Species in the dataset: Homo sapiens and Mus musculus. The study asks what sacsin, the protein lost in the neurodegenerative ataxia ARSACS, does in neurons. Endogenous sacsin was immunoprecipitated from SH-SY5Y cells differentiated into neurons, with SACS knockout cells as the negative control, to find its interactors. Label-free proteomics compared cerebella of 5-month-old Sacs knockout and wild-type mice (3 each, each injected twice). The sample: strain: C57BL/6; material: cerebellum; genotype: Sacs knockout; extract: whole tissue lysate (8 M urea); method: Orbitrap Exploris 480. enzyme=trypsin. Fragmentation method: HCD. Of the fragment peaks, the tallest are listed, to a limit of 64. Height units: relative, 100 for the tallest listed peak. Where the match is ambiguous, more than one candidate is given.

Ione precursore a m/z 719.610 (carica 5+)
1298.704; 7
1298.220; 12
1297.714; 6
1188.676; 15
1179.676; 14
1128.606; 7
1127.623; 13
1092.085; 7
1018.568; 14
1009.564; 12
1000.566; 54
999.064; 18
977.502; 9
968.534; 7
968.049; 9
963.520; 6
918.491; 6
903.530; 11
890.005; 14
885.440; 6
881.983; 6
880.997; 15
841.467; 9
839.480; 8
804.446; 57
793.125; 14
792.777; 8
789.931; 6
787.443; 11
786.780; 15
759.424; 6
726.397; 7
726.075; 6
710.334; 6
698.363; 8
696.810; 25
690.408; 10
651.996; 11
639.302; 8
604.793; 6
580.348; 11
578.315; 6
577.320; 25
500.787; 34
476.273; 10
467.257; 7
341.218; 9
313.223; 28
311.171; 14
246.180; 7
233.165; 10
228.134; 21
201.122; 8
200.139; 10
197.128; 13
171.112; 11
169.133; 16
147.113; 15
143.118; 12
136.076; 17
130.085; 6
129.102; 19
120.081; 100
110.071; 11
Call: IGGIGTVPVGRVETGILRPGM[Oxidation]VVTFAPVNITTEVK (90%)
Modified residues: oxidation on M21 | Monoisotopic mass: 3593.0015 Da | Stretches of unproven order: I1-G2, G5-M21, V23-T24, F25-A26, P27-V28, T32-E33
Fragment assignments: [(120.08, "imm F"), (129.10, "y1-H2O"), (130.09, "y1-NH3"), (143.12, "a2"), (147.11, "y1"), (169.13, "internal VP-CO"), (171.11, "b2"), (197.13, "internal VP"), (200.14, "a3"), (201.12, "internal TV"), (228.13, "b3"), (246.18, "y2"), (311.17, "internal PVN"), (313.22, "a4"), (341.22, "b4"), (476.27, "y4"), (500.79, "y9++"), (577.32, "y5"), (580.35, "b7-H2O"), (690.41, "y6"), (726.08, "b22+++"), (759.42, "y14++"), (792.78, "b24+++"), (804.45, "y7"), (1000.57, "y9"), (1179.68, "b24-H2O++"), (1188.68, "b24++"), (1297.71, "b26++"), (1298.22, "b26++ isotope")]